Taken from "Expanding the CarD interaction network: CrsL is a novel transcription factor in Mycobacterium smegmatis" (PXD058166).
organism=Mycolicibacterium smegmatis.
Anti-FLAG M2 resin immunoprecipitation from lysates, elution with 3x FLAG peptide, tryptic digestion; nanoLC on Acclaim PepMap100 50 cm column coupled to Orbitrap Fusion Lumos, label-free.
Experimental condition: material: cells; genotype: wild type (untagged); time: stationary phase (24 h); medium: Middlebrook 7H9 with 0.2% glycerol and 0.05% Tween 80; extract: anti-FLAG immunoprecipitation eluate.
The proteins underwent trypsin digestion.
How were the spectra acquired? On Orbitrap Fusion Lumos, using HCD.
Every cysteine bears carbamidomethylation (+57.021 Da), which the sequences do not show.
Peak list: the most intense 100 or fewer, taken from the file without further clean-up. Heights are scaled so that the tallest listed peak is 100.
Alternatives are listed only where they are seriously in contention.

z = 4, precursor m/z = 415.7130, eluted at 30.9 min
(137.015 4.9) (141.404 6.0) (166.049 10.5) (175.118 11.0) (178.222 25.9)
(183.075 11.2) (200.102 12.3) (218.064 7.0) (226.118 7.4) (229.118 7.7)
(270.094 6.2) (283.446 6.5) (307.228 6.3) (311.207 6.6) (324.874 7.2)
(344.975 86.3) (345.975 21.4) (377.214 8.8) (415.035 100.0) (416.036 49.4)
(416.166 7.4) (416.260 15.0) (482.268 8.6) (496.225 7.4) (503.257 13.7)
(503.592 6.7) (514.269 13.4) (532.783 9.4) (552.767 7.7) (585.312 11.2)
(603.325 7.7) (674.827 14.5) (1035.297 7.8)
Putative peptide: AQIDKLM[Oxidation]QMAHTTR, weak / AQIDKLMQM[Oxidation]AHTTR, weak
Same sequence; the site is what is uncertain.
Neutral mass: 1658.823 Da
Fragment matches (best match):
175.118,y1
183.075,b2-NH3
200.102,b2
377.214,y3
496.225,y8 2+
514.269,y4
552.767,y9 2+
585.312,y5